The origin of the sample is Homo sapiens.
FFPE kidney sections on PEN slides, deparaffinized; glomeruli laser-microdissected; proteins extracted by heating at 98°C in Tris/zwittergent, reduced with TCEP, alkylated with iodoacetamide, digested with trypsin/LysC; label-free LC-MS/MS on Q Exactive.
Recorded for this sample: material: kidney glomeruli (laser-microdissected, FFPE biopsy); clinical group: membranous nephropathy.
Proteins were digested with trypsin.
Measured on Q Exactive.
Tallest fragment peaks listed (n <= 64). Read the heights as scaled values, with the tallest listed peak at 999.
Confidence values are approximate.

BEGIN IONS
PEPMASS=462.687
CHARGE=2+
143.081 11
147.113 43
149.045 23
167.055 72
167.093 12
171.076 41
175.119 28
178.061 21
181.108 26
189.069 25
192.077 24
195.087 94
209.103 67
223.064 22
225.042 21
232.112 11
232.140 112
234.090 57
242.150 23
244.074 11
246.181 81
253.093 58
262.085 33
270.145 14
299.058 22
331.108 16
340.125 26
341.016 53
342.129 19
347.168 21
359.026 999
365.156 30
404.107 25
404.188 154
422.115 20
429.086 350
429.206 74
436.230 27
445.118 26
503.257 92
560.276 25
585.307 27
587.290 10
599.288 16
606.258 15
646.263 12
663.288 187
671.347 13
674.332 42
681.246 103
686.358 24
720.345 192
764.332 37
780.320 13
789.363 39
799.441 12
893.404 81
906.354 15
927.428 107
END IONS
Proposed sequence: C(cam)TC(cam)VGN(deam)GR, probability 99%
PTMs: carbamidomethylation on C1, carbamidomethylation on C3 and deamidation on N6
Monoisotopic mass: 923.3589 Da
Share of listed intensity explained: 20%
Cleavages seen: 7 of 7
From protein: Fibronectin (FN1, P02751)
Residues the ladder does not order: none
Fragment ions: 663.288 = y6 | 404.188 = y4 | 232.140 = y2 | 503.257 = y5 | 234.090 = a2 | 764.332 = y7 | 262.085 = b2 | 175.119 = y1 | 404.107 = b3-18 | 347.168 = y3 | 422.115 = b3 | 646.263 = y6-17 | 244.074 = b2-18